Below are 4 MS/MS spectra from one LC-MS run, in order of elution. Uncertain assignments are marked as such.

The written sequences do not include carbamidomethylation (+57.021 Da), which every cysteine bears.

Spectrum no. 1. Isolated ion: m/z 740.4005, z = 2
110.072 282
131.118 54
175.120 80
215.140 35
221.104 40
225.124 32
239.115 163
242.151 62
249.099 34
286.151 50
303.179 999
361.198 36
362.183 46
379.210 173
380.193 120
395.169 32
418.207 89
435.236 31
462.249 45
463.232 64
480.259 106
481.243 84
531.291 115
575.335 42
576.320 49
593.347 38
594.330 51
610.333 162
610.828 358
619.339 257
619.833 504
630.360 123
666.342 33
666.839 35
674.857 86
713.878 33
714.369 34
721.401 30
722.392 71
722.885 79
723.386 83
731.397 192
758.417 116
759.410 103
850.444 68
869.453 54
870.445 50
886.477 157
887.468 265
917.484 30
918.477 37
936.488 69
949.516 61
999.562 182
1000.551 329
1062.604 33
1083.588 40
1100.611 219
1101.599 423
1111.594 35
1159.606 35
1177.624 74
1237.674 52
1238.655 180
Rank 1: LQHTLQ(+0.98)QVLDQR (confidence 75%); alternatively LQHTLQQ(+0.98)VLDQR (confidence 20%)
The doubt is over which residue is modified.
From protein: DNA fragmentation factor subunit alpha (DFFA, O00273)
Fragment ions (best match): 110.072: imm(H), 175.120: y1, 215.140: TL internal, 221.104: HT-H2O internal, 225.124: b2-NH3, 239.115: HT internal, 242.151: b2, 286.151: y2-NH3, 303.179: y2, 361.198: b3-H2O, 362.183: b3-NH3, 379.210: b3, 418.207: y3, 435.236: y7-H2O++, 462.249: b4-H2O, 463.232: b4-NH3, 480.259: b4, 481.243: HTLQ(+0.98) internal, 531.291: y4, 575.335: b5-H2O, 576.320: b5-NH3, 593.347: b5, 610.828: y10-H2O++, 619.833: y10++, 630.360: y5, 674.857: y11-H2O++, 722.392: b6, 731.397: precursor-H2O++, 758.417: y6, 850.444: b7, 869.453: y7-H2O, 870.445: y7-NH3, 887.468: y7, 949.516: b8, 1000.551: y8, 1062.604: b9, 1083.588: y9-H2O, 1101.599: y9, 1159.606: b10-H2O, 1177.624: b10, 1238.655: y10

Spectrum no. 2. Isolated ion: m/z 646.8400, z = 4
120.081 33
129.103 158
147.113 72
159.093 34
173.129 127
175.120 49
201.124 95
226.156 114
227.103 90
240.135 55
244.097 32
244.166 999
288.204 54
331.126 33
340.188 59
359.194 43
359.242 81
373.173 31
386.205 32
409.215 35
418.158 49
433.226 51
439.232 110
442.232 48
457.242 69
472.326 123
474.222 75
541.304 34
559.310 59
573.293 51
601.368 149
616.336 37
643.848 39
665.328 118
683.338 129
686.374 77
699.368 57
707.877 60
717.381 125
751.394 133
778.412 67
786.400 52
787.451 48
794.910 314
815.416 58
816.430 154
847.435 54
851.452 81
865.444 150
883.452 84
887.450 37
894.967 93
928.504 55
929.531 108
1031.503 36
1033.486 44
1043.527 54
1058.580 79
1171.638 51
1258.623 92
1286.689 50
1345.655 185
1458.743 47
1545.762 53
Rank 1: EKQAPELSLSSQDLELVTKEDPK (confidence 99%)
Modifications: none | Share of listed intensity explained: 70% | From protein: DNA fragmentation factor subunit alpha (DFFA, O00273) | Stretches of unproven order: E1-Q3, P5-E6, D13-L14, L16-V17, K19-E20
Fragment ions: 129.103: y1-H2O, 147.113: y1, 173.129: LS-CO internal, 201.124: LS internal, 226.156: y2-H2O, 227.103: PE internal, 240.135: b2-H2O, 244.166: y2, 331.126: SQD internal, 340.188: PEL internal, 359.194: y3, 373.173: KED internal, 386.205: b3, 418.158: SSQD internal, 433.226: b8-H2O++, 439.232: b4-H2O, 442.232: b8++, 457.242: b4, 474.222: TKED internal, 616.336: y5, 643.848: y11++, 665.328: b6-H2O, 683.338: b6, 699.368: y6-H2O, 707.877: y12++, 717.381: y6, 751.394: y13++, 778.412: b7-H2O, 786.400: y14-NH3++, 794.910: y14++, 851.452: y15++, 865.444: b8-H2O, 883.452: b8, 894.967: y16++, 929.531: y8, 1058.580: y9, 1286.689: y11

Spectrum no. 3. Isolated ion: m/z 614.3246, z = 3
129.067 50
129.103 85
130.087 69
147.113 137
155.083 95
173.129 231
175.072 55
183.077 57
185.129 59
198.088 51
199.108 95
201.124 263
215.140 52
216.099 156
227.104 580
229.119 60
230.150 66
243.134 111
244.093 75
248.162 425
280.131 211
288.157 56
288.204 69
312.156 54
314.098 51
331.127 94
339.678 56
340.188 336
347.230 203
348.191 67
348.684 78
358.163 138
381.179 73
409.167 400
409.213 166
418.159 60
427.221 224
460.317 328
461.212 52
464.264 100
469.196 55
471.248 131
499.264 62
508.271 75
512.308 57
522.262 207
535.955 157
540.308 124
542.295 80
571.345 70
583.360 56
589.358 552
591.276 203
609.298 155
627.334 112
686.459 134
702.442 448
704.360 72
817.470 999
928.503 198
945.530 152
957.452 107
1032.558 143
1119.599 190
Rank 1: (-17.03)-QAPELSLSSQDLELVTK (confidence 99%)
Modifications: cyclisation to pyroglutamate on the N-terminus | Share of listed intensity explained: 80% | From protein: DNA fragmentation factor subunit alpha (DFFA, O00273) | Stretches of unproven order: Q1-A2, E4-L5, S6-L7
Fragment ions: 129.103: y1-H2O, 130.087: y1-NH3, 147.113: y1, 155.083: a2, 173.129: LS-CO internal, 175.072: SS internal, 183.077: b2, 198.088: SQ-H2O internal, 199.108: PE-CO internal, 201.124: LS internal, 215.140: EL-CO internal, 216.099: SQ internal, 227.104: PE internal, 229.119: DL internal, 230.150: y2-H2O, 243.134: EL internal, 244.093: QD internal, 248.162: y2, 280.131: b3, 288.157: SLS internal, 331.127: SQD internal, 340.188: PEL internal, 347.230: y3, 358.163: DLE internal, 418.159: SSQD internal, 427.221: PELS internal, 460.317: y4, 464.264: y8-H2O++, 471.248: DLEL internal, 508.271: y9-NH3++, 522.262: b5, 540.308: PELSL internal, 571.345: y5-H2O, 589.358: y5, 591.276: b6-H2O, 627.334: PELSLS internal, 702.442: y6, 704.360: b7-H2O, 817.470: y7, 928.503: y8-NH3, 945.530: y8, 1032.558: y9, 1119.599: y10

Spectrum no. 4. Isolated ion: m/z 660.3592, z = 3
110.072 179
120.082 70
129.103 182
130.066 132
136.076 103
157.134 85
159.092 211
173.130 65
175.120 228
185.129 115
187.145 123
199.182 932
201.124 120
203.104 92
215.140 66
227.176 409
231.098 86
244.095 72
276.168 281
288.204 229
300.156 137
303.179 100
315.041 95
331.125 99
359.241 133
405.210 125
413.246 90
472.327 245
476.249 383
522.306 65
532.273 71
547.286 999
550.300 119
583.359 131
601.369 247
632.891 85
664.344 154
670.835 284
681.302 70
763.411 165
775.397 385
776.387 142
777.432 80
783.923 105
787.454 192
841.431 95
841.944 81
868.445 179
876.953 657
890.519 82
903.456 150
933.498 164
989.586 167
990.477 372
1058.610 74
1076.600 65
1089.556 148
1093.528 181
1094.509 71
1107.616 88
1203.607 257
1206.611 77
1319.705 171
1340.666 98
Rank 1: LLADLLHNVSQN(+0.98)IAAETR (confidence 98%)
Modifications: deamidation on N12 | Share of listed intensity explained: 67% | From protein: DNA fragmentation factor subunit beta (DFFB, O76075) | Stretches of unproven order: none
Fragment ions: 110.072: imm(H), 157.134: LA-CO internal, 175.120: y1, 185.129: LA internal, 199.182: a2, 203.104: ET-CO internal, 227.176: b2, 231.098: ET internal, 244.095: QN(+0.98) internal, 276.168: y2, 300.156: LAD internal, 331.125: SQN(+0.98) internal, 405.210: y3, 413.246: b4, 476.249: y4, 547.286: y5, 670.835: y12++, 775.397: y7, 783.923: y14++, 841.431: y15++, 868.445: y16-NH3++, 876.953: y16++, 890.519: b8, 903.456: y8, 933.498: y17++, 989.586: b9, 990.477: y9, 1058.610: b10-H2O, 1076.600: b10, 1089.556: y10, 1203.607: y11, 1319.705: b12, 1340.666: y12

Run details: Biological source: Homo sapiens. The proteins were cleaved with trypsin. How were the ions fragmented? By HCD.